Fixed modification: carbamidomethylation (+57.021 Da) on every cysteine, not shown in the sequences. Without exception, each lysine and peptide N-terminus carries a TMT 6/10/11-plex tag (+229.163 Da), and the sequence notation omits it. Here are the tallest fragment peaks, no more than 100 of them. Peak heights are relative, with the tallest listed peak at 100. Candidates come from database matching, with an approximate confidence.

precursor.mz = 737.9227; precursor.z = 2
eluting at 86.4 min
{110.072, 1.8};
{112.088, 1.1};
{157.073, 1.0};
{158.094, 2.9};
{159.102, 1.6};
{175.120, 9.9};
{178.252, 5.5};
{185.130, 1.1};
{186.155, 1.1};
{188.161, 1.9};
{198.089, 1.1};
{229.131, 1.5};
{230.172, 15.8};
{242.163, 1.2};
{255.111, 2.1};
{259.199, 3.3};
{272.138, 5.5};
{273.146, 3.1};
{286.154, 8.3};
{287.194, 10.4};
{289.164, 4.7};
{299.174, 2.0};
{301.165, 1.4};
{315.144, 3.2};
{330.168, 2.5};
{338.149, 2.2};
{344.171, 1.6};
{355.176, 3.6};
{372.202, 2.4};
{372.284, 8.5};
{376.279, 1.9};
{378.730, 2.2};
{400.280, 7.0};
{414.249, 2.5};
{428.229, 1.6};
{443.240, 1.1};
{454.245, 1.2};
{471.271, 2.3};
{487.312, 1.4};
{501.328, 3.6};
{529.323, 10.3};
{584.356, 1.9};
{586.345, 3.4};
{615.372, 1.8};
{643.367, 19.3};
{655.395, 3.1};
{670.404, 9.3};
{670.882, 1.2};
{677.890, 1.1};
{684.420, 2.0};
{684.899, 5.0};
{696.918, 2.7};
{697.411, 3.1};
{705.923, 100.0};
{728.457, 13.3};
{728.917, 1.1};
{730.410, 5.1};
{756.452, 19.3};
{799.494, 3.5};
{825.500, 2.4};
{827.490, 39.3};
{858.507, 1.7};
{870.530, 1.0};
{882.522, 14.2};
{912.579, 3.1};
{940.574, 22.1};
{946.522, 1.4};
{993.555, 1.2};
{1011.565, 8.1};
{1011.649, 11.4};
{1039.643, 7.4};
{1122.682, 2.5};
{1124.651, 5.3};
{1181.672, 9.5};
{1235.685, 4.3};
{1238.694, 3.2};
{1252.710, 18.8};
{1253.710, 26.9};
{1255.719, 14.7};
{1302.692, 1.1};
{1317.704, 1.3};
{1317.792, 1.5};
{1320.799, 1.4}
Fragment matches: 175.120 y1, 289.164 y2, 946.522 y9, 287.194 b1, 400.280 b2, 529.323 b3, 586.345 b4, 643.367 b5, 756.452 b6, 827.490 b7, 940.574 b8, 1039.643 b9, 158.094 y1-NH3, 272.138 y2-NH3, 372.202 y3-CH4SO, 471.271 y4-CH4SO, 584.356 y5-CH4SO, 655.395 y6-CH4SO, 825.500 y8-CH4SO, 882.522 y9-CH4SO, 1011.565 y10-CH4SO, 1124.651 y11-CH4SO, 1122.682 b10-CH4SO, 259.199 a1, 372.284 a2, 501.328 a3, 615.372 a5, 728.457 a6, 799.494 a7, 912.579 a8, 1011.649 a9, 705.923 prec-CH4SO++, 728.917 prec-H2O++, 299.174 GGIA internal, 112.088 imm(R-NH3), 230.172 whole tag
Hits:
1) GLEGGIALVM(ox)NR 0.99
PTMs: oxidation on M10; Theoretical neutral mass: 1473.8176 Da; Mass error: +8.9 ppm; Bonds covered: 11 of 11; Taxon: Desulfitobacterium hafniense; Measured neutral mass: 1473.831 Da; Residues whose order the peaks leave open: none

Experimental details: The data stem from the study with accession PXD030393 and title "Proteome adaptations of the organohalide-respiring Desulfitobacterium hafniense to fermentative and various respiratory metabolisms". The sample material stems from Desulfitobacterium hafniense DCB-2. The sample: strain: DCB-2; material: cells; extract: OFF-Gel peptide fraction; fraction: 05. Proteolysis was carried out with trypsin. Measured on Orbitrap Fusion Lumos (HCD).